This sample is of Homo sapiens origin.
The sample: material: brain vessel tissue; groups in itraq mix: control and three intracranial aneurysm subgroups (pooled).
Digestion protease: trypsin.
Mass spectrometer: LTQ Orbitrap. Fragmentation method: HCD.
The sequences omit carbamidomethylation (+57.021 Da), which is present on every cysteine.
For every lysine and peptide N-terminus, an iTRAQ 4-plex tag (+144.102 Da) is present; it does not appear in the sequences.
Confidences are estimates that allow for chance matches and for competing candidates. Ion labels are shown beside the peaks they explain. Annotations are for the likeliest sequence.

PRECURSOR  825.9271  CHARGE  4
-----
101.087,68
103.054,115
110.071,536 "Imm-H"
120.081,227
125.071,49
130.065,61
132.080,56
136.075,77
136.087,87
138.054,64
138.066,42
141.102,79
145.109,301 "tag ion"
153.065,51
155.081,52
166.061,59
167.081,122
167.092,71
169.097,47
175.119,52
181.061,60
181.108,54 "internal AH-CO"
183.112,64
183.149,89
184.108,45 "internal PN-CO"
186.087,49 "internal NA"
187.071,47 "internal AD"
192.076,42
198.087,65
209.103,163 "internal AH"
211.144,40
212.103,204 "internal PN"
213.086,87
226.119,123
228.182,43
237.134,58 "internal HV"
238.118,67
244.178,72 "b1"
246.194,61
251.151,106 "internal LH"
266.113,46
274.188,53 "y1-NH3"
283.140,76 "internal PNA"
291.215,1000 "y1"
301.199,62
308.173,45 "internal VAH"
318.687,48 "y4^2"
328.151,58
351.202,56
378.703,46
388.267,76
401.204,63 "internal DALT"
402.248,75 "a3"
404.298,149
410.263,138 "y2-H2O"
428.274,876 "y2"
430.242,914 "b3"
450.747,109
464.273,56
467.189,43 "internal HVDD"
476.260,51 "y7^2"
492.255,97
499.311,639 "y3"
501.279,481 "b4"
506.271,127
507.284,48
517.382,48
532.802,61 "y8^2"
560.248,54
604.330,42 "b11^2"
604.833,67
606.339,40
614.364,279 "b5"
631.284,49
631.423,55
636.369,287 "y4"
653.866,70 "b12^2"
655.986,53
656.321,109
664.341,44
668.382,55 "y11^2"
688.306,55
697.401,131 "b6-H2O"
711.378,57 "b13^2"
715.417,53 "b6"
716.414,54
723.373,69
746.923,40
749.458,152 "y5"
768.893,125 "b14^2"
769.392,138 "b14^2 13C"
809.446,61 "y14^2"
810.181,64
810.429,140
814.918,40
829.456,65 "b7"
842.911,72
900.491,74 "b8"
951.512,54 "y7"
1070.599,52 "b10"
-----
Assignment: VADALTNAVAHVDDM(ox)PNALSALSDLHAHK
ID confidence: 99%
Modified residues: oxidation on M15
Chemical formula: C136[13C]6H230N40[15N]2O46S
Error: -0.6 ppm
Share of listed intensity explained: 66%
Backbone bonds with an ion: 21 of 28
Precursor neutral mass: 3299.679 Da
Order taken from the database: A2-D3, V9-A10, P16-A18, L19-A21, S23-D24